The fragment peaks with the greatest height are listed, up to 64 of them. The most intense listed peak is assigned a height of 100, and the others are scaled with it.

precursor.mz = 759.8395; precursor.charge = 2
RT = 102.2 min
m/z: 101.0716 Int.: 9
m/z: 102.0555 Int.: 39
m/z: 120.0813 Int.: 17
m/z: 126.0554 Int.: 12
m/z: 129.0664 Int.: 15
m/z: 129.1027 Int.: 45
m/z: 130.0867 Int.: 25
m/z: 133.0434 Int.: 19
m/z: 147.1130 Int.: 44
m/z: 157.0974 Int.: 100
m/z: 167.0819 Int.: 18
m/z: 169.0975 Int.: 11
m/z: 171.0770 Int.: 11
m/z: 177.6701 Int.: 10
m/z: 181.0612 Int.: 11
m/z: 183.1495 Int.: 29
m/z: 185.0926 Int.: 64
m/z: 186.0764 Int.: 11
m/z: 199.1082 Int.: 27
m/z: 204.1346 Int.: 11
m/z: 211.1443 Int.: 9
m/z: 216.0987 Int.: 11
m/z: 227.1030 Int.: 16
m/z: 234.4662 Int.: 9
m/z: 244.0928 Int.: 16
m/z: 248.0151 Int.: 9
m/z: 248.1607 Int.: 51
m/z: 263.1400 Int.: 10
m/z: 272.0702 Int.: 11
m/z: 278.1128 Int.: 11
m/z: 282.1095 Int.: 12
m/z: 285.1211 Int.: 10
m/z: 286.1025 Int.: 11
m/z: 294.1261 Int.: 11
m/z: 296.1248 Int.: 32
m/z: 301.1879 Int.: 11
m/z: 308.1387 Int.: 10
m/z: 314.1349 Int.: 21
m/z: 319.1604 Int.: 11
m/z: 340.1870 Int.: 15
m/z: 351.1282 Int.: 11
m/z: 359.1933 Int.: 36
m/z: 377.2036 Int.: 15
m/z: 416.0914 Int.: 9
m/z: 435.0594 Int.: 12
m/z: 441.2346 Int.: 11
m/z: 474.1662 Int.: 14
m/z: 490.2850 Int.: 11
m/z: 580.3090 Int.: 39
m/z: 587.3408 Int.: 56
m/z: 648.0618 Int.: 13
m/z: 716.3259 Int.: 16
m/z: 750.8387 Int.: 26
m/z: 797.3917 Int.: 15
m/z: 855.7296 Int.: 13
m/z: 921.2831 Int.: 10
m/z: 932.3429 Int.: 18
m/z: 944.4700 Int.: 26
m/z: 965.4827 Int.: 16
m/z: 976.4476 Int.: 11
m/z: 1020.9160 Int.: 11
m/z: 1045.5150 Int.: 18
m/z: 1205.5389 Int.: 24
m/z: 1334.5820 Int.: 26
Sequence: SPEC[+57.0215]TNENPLETK
Match confidence: secure
Cleavages seen: 10 of 12
Identified fragments: 102.0555: imm. E, 129.1027: y1-H2O, 130.0867: y1-NH3, 133.0434: imm. C(cam), 147.1130: y1, 157.0974: a2, 167.0819: b2-H2O, 183.1495: internal PL-CO, 185.0926: b2, 199.1082: internal PE-CO, 211.1443: internal PL, 216.0987: internal TN, 227.1030: internal PE, 244.0928: internal NE, 248.1607: y2, 296.1248: b3-H2O, 314.1349: b3, 340.1870: internal PLE, 359.1933: y3-H2O, 377.2036: y3, 441.2346: internal PLET, 474.1662: b4, 490.2850: y4, 587.3408: y5, 716.3259: y12 2+, 750.8387: precursor-H2O 2+, 932.3429: b8, 944.4700: y8, 1045.5150: y9, 1205.5389: y10, 1334.5820: y11

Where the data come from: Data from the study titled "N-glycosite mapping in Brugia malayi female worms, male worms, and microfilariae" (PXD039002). Sample: Brugia malayi. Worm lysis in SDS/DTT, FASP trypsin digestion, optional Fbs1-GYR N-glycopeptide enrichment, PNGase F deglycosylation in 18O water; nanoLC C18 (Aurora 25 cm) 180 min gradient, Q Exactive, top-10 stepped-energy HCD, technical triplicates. Recorded for this sample: material: whole worms; time: adult male; treatment: PNGase F deglycosylation in 18O water; extract: total tryptic peptides (no enrichment). Cleaved with trypsin. Instrument: Q Exactive.